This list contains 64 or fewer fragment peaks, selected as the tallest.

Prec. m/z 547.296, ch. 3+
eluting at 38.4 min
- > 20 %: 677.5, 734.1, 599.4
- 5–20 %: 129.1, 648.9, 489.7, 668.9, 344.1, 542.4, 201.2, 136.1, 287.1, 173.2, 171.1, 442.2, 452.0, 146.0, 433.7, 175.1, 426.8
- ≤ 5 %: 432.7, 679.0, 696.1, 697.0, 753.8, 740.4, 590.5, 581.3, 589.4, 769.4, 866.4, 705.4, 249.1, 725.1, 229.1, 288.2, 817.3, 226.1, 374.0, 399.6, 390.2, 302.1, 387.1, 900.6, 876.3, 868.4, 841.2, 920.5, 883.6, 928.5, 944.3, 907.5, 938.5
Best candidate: (ac)-MIGVNSIHSSAGRLR
Assignment confidence: secure
Chemical formula: C68H118N24O21S; Explained intensity: 60%; Backbone bonds with an ion: 8 of 14; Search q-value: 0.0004; Protein: Isoform 2 of PH and SEC7 domain-containing protein 1 (Psd, Q5DTT2-2); Protein positions: 1-15; Observed mass: 1638.866 Da; Order not shown by the fragments: S6-I7, S9-L14
Annotation: 677.5: y13(2+); 734.1: y14(2+); 599.4: y11(2+); 648.9: y12(2+); 489.7: y14(3+) or y9-H2O(2+); 344.1: b3; 542.4: y10(2+); 287.1: b2; 442.2: y8(2+); 146.0: a1; 175.1: y1; 374.0: y7(2+)

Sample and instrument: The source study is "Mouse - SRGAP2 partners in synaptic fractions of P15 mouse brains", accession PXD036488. Sample organism: Mus musculus. Experimental condition: strain: Swiss; material: brain synaptic membrane fraction; time: postnatal day 15; extract: co-immunoprecipitation, on-bead tryptic digest. Digestion enzyme: trypsin. The instrument in this experiment was Orbitrap Fusion; ions were fragmented by HCD. Fragment m/z values are accurate only to about 0.5.